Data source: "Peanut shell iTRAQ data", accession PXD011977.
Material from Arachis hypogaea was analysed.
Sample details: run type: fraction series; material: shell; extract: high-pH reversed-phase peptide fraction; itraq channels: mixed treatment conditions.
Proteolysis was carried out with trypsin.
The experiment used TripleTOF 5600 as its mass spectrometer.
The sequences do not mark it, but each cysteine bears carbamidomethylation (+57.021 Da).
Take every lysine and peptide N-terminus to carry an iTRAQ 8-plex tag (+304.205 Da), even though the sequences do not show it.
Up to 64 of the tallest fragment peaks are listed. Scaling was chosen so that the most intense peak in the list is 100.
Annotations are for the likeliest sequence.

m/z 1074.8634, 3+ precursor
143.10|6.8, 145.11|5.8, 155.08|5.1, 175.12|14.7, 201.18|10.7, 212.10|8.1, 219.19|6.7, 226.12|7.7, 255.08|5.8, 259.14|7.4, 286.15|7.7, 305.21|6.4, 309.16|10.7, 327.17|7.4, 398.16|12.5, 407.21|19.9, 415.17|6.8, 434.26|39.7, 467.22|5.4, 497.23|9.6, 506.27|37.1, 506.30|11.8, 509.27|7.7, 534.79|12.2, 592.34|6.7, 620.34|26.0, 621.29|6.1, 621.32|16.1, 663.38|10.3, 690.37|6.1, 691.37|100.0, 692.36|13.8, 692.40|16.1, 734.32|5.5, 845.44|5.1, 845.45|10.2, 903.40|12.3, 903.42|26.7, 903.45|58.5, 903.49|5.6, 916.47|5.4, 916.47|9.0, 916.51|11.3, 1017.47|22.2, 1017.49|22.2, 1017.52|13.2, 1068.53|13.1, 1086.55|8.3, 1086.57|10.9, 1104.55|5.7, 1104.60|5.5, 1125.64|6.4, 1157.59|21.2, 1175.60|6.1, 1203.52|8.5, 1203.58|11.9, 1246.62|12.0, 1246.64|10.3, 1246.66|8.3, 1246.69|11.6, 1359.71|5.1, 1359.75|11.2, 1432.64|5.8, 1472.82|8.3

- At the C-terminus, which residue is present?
  That is arginine (R).

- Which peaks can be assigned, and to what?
  175.12  y(1) +R
407.21  y(3) +MT
506.27  y(4) +V
903.42  y(8)
1017.47  y(9) +N
434.26  b(1) +E
620.34  b(2) +W
691.37  b(3) +A
845.45  b(5) +PG
916.47  b(6) +A
1017.52  b(7) +T
1104.55  b(8) +S
1175.60  b(9) +A
1246.64  b(10) +A
1359.71  b(11) +L
1472.82  b(12) +I
259.14  y(2)-NH3
1086.55  b(8)-H2O
1157.59  b(9)-H2O
592.34  a(2)
663.38  a(3)
155.08  int. PG
212.10  int. NP
226.12  int. APG
415.17  int. NNW
497.23  int. PNADV
305.21  intact tag

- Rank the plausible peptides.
  - EWAPGATSAALIGDFNNWNPNADVMTR	secure, 99%